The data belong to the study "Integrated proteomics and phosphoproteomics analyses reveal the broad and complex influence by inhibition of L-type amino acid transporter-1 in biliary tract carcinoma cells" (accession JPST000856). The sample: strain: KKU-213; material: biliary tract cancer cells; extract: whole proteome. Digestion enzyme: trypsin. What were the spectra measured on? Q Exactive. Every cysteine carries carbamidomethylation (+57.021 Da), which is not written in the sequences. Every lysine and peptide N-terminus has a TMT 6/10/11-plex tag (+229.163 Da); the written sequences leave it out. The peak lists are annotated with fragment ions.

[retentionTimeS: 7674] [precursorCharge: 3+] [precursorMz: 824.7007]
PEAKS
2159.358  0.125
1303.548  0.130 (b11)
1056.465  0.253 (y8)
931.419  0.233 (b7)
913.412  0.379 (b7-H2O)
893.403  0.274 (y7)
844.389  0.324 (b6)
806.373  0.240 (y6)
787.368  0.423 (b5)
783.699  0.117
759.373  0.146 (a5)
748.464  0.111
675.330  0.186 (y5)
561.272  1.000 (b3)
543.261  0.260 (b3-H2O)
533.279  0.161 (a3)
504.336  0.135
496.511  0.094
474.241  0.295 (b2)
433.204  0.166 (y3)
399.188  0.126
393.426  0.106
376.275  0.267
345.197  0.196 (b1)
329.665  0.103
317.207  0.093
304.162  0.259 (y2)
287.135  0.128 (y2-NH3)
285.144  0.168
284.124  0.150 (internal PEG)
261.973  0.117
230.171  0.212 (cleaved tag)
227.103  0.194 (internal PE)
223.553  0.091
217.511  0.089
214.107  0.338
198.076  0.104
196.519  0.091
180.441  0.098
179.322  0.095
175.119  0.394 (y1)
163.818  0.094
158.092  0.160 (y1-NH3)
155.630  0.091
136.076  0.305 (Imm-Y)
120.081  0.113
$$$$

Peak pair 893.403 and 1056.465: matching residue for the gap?
The spacing comes out at 163.062. That corresponds to tyrosine (Y), residue mass 163.063.

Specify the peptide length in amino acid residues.
Its length is 20 residues.

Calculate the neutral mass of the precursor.
It is 2471.080 Da, since (m/z − 1.00728) × 3 gives that value.

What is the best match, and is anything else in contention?
DESPEGSAADDLYSMLEEER
Assignment confidence: 99%

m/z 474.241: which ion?
m/z 474.241 is assigned as b2, that is, the first 2 residues (DE), charge 1+.

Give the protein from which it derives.
Large ribosomal subunit protein uL23m (MRPL23, Q16540), residues 115 to 134.

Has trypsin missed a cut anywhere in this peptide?
The peptide contains none.